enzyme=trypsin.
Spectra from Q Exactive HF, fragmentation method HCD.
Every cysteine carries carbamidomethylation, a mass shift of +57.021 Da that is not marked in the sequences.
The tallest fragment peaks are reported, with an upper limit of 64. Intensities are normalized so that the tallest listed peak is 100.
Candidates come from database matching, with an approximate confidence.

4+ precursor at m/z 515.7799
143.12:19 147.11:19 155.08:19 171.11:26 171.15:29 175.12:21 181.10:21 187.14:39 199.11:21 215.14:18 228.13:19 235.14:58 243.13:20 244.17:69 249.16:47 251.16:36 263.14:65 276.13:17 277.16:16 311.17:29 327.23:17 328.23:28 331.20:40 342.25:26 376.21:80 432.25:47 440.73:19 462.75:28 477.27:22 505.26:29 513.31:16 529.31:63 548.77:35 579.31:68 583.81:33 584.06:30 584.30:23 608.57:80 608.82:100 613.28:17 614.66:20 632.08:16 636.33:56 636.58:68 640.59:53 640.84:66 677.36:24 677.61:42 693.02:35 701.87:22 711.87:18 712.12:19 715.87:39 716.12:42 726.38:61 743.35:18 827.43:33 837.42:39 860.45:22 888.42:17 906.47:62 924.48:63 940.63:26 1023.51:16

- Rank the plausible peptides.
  {"YVIEQGGLYLPTFFTSPK": 0.90}

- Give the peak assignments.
  147.11 y1
228.13 int. GGL
235.14 a2
244.17 y2
263.14 b2
331.20 y3
432.25 y4
462.75 y8 2+
477.27 a4
505.26 b4
579.31 y5
677.36 y12-NH3 2+
726.38 y6
827.43 y7
860.45 b8
906.47 y8-H2O
924.48 y8
1023.51 b9

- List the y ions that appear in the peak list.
  y1, y2, y3, y4, y5, y6, y7 and y8.

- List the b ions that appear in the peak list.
  b2, b4, b8 and b9.

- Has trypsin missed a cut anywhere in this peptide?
  Count: 0.

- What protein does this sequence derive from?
  12S seed storage protein CRC (CRC, Q96318), residues 78 to 95 (other genes whose proteins hold it: 2).